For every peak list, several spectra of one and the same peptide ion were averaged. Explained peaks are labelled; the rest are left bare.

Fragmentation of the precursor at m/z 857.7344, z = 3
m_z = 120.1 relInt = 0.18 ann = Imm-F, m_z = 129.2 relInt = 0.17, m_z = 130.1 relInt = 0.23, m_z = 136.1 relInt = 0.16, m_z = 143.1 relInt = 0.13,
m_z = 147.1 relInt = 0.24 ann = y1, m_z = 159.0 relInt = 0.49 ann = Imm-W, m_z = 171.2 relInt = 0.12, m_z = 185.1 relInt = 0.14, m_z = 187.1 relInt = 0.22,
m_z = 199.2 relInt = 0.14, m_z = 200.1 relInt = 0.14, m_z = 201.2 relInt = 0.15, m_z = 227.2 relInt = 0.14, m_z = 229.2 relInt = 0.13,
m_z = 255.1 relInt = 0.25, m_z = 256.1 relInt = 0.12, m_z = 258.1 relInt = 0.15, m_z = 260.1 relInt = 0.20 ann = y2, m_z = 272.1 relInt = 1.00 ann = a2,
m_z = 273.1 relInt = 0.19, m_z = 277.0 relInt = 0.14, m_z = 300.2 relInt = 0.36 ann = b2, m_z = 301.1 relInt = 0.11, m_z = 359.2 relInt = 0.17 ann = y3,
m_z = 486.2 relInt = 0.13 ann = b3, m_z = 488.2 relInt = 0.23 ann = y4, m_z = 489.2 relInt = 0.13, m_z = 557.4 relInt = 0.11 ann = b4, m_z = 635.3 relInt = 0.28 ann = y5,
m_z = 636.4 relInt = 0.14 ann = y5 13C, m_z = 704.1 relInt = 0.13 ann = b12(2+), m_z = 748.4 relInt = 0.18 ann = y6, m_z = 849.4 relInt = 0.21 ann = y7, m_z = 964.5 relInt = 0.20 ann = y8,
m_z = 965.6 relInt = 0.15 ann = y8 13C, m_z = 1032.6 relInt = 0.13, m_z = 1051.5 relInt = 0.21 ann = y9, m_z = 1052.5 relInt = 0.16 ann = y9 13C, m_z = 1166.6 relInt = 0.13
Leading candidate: WIWADTDDTSTNNSDTLFEVIK [0.99]
Elemental formula: C114H167N27O41
Monoisotopic mass: 2570.1813 Da
Intensity explained: 60%
Bonds covered: 13 of 21
Order not shown by the fragments: W1-I2, D5-N12

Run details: The biological material was derived from Zea mays. Fragmentation method: HCD. Fragment tolerance: 0.5 m/z.